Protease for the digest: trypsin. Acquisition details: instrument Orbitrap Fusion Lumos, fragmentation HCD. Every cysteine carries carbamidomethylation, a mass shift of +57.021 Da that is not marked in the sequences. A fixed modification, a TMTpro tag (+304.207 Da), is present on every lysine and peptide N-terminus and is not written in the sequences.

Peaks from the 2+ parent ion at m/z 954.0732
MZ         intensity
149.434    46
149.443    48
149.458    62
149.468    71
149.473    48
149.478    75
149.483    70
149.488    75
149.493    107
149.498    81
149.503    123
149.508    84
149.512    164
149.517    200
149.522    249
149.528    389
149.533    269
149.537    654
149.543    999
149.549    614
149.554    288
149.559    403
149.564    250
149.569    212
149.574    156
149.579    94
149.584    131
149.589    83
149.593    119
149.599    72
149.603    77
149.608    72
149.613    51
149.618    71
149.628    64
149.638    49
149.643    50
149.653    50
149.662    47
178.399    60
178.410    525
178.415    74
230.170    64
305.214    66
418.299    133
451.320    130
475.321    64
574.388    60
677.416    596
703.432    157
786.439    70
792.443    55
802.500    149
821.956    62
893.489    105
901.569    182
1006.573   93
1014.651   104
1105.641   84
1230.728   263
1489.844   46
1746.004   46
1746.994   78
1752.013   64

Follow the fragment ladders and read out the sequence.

For the precursor at m/z 954.0732 in charge state 2+, the neutral mass is 1906.132 Da.

y ladder, starting at 19.018 for water plus a proton, read from the C-terminus:
y1 451.320: +432.302 = K(+304.21)
y3 677.416: +226.096 = a gap that may be E + P (this step gives no order)
y4 792.443: +115.027 = D
y5 893.489: +101.046 = T
y6 1006.573: +113.084 = L/I
y7 1105.641: +99.068 = V
y(n) 1489.844: +384.203 = an unassigned stretch
Between the last y ion and the whole peptide (MH+): 417.30 = L/I with the terminal +304.21

The b ladder begins at 1.007 (a proton) and is read from the N-terminus:
b1 418.299: +417.292 = L/I with the terminal +304.21
b2 475.321: +57.022 = G
b3 574.388: +99.067 = V
b4 703.432: +129.044 = tentatively E
b5 802.500: +99.068 = V
b6 901.569: +99.069 = V
b7 1014.651: +113.082 = L/I
b9 1230.728: +216.077 = a gap that may be D + T, or E + S (this step gives no order)
Final b -> MH+ less water: 658.40 = an unassigned stretch

The steps fix LGV[129.044]VVLTD[226.096]K, where a mass stands for residues that they leave open. I and L are not distinguished.

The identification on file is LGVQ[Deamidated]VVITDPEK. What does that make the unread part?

- Q[Deamidated]: calculated 129.043, observed 129.044
- PE: calculated 226.095, observed 226.096
Its calculated mass is 1906.127 Da, and the precursor gives 1906.132.

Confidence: 0.99
Marked peaks:
* 451.320 = y1+
* 677.416 = y3+
* 792.443 = y4+
* 893.489 = y5+
* 1006.573 = y6+
* 1105.641 = y7+
* 1489.844 = y11+
* 418.299 = b1+
* 475.321 = b2+
* 574.388 = b3+
* 703.432 = b4+
* 802.500 = b5+
* 901.569 = b6+
* 1014.651 = b7+
* 1230.728 = b9+
* 305.214 = intact tag